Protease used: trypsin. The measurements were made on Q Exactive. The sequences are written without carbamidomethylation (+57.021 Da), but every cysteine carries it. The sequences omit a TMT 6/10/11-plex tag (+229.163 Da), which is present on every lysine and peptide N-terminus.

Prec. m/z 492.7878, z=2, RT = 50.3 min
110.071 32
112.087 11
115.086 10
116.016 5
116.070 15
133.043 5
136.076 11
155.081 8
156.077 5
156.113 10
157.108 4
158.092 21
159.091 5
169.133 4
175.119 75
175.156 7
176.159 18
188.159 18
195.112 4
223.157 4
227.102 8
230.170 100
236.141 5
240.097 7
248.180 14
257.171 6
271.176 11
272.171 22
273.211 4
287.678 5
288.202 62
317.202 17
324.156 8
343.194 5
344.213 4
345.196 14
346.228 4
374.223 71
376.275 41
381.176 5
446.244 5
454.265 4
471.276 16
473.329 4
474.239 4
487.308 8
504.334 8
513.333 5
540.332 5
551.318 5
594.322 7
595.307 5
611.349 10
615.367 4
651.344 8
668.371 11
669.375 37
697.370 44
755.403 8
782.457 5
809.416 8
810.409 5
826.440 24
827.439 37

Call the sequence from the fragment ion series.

The neutral mass calculated from the precursor m/z 492.7878 and charge 2+ is 983.561 Da.

y series from the C-terminal end, starting value H2O + H+ (19.018):
y1 175.119: +156.101 = R
y2 288.202: +113.083 = L/I
y? 611.349: +323.147 = a gap that may be H + W (this step gives no order)
y? 668.371: +57.022 = G
Subtract the last y ion from the whole peptide (MH+): 316.20 = S with the terminal +229.16

In the b series, reading runs from the N-terminus and begins at a proton (1.007):
b1 317.202: +316.195 = S with the terminal +229.16
b2 374.223: +57.021 = G
b3 471.276: +97.053 = P
b5 697.370: +226.094 = a gap that may be E + P (this step gives no order)
MH+ - H2O - last b ion: 269.19 = a gap that may be L/I + R (this step gives no order)

Together the steps give SGP<gap 226.094>LR, with each open stretch written as its mass. L is written for L/I.

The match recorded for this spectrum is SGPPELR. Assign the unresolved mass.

226.094: PE, 226.095 by calculation
Calculated mass 983.560 Da; observed 983.561 Da.

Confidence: 98%
Peak labels:
Imm-R-NH3	112.087
y1-H2O	157.108
y1-NH3	158.092
y1	175.119
tag ion	230.170
y2-NH3	271.176
y2	288.202
b1	317.202
internal PPE	324.156
a2	346.228
b2	374.223
internal GPPE	381.176
b3	471.276
y5-NH3	594.322
y5	611.349
y6-NH3	651.344
y6	668.371
a5	669.375
b5	697.370